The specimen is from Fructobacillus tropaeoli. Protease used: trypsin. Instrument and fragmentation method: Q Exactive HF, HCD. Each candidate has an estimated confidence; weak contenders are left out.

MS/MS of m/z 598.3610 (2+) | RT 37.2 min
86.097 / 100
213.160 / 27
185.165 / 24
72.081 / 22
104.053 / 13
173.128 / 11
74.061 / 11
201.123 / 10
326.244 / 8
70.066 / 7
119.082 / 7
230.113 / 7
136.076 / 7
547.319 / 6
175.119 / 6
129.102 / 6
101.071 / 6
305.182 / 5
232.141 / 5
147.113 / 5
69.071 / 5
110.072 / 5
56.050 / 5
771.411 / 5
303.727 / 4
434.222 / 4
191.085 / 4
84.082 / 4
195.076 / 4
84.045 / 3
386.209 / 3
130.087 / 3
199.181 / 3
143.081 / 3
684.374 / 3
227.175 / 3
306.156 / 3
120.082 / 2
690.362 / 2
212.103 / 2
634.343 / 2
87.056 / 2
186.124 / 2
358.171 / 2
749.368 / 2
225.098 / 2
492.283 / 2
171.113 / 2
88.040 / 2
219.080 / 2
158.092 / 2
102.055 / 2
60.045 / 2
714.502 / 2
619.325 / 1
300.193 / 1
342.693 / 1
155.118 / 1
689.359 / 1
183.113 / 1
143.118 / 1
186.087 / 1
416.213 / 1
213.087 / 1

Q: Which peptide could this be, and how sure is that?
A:
* VLLVSHGTTIR: high, 99%

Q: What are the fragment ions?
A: 60.045: Imm-S, 72.081: Imm-V, 74.061: Imm-T, 86.097: Imm-L/I, 110.072: Imm-H, 158.092: y1-NH3, 175.119: y1, 185.165: a2, 199.181: internal LL-CO, 213.160: b2, 225.098: internal SH, 227.175: internal LL, 300.193: internal LVS, 326.244: b3, 342.693: y6++, 386.209: y7++, 492.283: y9++, 547.319: y5, 684.374: y6, 771.411: y7

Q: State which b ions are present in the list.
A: b2 and b3.

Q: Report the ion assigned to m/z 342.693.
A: Assignment for m/z 342.693: y6++, i.e. the last 6 residues (HGTTIR), charge 2+.

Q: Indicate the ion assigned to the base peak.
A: mz=86.097; ion=Imm-L/I; description=the immonium ion of leucine or isoleucine